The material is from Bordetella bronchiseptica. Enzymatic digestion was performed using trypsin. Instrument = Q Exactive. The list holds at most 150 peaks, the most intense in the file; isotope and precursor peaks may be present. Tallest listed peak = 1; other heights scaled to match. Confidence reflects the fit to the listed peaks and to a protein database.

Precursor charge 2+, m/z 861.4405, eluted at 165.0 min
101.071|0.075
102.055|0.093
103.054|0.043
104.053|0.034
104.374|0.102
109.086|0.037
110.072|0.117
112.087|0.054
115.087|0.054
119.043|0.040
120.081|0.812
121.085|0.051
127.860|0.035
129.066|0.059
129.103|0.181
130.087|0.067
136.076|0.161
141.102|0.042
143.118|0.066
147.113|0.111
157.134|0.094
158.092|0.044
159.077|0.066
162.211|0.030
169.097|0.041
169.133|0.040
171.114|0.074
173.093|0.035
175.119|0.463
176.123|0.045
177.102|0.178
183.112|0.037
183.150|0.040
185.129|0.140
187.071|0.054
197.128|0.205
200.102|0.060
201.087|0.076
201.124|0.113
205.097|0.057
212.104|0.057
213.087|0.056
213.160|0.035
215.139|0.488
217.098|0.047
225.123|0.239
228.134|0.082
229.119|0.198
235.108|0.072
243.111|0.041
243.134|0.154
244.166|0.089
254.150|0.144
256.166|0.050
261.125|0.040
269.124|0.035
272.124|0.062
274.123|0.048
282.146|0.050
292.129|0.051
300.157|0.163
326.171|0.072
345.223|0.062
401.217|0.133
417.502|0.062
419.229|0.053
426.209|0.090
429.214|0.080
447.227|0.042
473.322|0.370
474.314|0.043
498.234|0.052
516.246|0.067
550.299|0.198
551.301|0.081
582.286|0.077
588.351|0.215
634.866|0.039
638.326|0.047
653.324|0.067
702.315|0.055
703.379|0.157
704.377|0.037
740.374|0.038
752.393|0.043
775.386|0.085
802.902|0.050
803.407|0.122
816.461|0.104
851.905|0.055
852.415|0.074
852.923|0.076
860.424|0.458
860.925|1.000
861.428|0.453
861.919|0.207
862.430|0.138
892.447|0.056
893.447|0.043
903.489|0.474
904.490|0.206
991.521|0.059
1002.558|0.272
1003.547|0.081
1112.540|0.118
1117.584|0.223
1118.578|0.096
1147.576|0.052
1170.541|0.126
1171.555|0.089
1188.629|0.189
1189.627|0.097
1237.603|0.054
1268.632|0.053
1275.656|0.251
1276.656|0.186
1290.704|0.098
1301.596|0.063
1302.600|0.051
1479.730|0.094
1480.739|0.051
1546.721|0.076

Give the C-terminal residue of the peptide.
That is lysine (K).

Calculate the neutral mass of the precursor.
1720.866 Da, which is the difference m/z − 1.00728 multiplied by 2.

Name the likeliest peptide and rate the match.
ELGFSADVSIDDGLRK [0.99]

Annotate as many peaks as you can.
120.081 -> Imm-F | 215.139 -> a2 | 903.489 -> y8 | 473.322 -> y4 | 1002.558 -> y9 | 1275.656 -> y12 | 225.123 -> b2-H2O | 1117.584 -> y10 | 588.351 -> y5 | 904.490 -> y8 isotope | 550.299 -> y10-H2O²⁺ | 229.119 -> internal ID | 1188.629 -> y11 | 1276.656 -> y12 isotope | 129.103 -> y1-H2O | 177.102 -> internal GF-CO | 300.157 -> b3 | 703.379 -> y6 | 243.134 -> b2 | 201.124 -> internal SI | 147.113 -> y1 | 816.461 -> y7 | 1189.627 -> y11 isotope | 1118.578 -> y10 isotope | 1479.730 -> y14 | 102.055 -> a1 | 429.214 -> b4-H2O | 171.114 -> internal LG | 235.108 -> internal FS | 130.087 -> y1-NH3 | 516.246 -> b5-H2O | 159.077 -> internal SA | 143.118 -> internal LG-CO | 205.097 -> internal GF | 702.315 -> b7-H2O | 112.087 -> Imm-R-NH3 | 187.071 -> internal AD | 419.229 -> a4 | 292.129 -> internal GFS | 1480.739 -> y14 isotope | 121.085 -> Imm-F isotope | 282.146 -> b3-H2O | 638.326 -> y12²⁺ | 217.098 -> internal FS-H2O | 447.227 -> b4 | 740.374 -> y14²⁺ | 183.112 -> internal SI-H2O | 704.377 -> y6 isotope
Probably co-isolated: AIAEAGVTC(+57.02)VVANSFSK, 2+, precursor 862.44. Ions: 185.129 -> b2 | 256.166 -> b3 | 582.286 -> y5 | 653.324 -> y6 | 752.393 -> y7 | 1112.540 -> y10 | 1268.632 -> y12